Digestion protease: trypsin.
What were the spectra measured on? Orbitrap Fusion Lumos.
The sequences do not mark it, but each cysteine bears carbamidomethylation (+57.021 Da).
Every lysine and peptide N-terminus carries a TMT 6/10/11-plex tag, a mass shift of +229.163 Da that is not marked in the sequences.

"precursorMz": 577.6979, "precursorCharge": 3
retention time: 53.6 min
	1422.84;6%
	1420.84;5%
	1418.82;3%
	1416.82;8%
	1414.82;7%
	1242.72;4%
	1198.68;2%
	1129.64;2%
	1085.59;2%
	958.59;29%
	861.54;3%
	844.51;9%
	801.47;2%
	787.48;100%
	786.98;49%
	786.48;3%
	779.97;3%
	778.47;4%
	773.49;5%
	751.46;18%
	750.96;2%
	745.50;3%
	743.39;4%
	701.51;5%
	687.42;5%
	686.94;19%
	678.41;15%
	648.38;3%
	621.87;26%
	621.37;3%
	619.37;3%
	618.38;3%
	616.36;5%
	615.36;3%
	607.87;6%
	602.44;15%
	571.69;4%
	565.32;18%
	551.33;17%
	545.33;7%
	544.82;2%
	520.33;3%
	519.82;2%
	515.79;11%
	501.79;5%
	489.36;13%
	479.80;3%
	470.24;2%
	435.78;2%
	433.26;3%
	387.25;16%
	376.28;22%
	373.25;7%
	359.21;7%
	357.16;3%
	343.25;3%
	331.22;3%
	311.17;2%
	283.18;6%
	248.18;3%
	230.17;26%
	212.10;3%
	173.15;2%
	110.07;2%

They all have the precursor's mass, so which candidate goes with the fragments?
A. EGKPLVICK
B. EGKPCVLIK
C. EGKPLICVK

Answer: B
Matching the b and y ions to the spectrum gives 10 for A, 18 for B and 10 for C.

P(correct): 99%
Peak identities: whole tag 230.17, a1 331.22, internal-PCV 357.16, b1 359.21, y1 376.28, b3^2+ 387.25, b4^2+ 435.78, internal-PCVL 470.24, y6^2+ 479.80, y2 489.36, b5^2+ 515.79, b6^2+ 565.32, precursor-H2O^3+ 571.69, y3 602.44, b7^2+ 621.87, b8^2+ 678.41, y8^2+ 686.94, y4 701.51, a3 745.50, b3 773.49, y5-NH3 844.51, y5 861.54, y6 958.59, b6 1129.64, b7 1242.72